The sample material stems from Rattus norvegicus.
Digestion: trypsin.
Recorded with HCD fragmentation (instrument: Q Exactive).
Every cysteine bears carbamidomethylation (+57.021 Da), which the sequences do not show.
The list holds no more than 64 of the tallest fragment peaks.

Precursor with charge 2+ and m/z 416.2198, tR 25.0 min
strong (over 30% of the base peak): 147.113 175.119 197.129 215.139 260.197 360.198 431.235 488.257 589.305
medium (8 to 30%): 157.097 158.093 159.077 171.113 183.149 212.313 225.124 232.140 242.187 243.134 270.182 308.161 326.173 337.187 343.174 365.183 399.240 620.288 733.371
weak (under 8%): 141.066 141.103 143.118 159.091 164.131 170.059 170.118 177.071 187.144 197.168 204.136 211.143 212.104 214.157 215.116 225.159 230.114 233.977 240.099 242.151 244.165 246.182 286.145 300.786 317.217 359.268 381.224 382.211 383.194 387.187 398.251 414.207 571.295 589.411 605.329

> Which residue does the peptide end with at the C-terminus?
Arginine (R)

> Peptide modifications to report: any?
No modifications to list.

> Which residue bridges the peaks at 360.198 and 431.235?
It works out to 71.037, which fits alanine (A) (residue mass 71.037).

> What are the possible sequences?
ELTGAQGR
Estimated confidence: 0.99

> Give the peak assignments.
* 141.066 = int. TG-H2O
* 158.093 = y1-NH3
* 159.077 = int. TG
* 175.119 = y1
* 212.104 = int. TGA-H2O
* 215.116 = y2-NH3
* 215.139 = a2
* 225.124 = b2-H2O
* 230.114 = int. TGA
* 232.140 = y2
* 243.134 = b2
* 326.173 = b3-H2O
* 343.174 = y3-NH3
* 360.198 = y3
* 383.194 = b4-H2O
* 414.207 = y4-NH3
* 431.235 = y4
* 488.257 = y5
* 571.295 = y6-H2O
* 589.305 = y6

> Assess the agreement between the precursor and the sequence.
The mass error is +0.5 ppm, as the calculated m/z is 416.2196.

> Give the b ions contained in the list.
b2.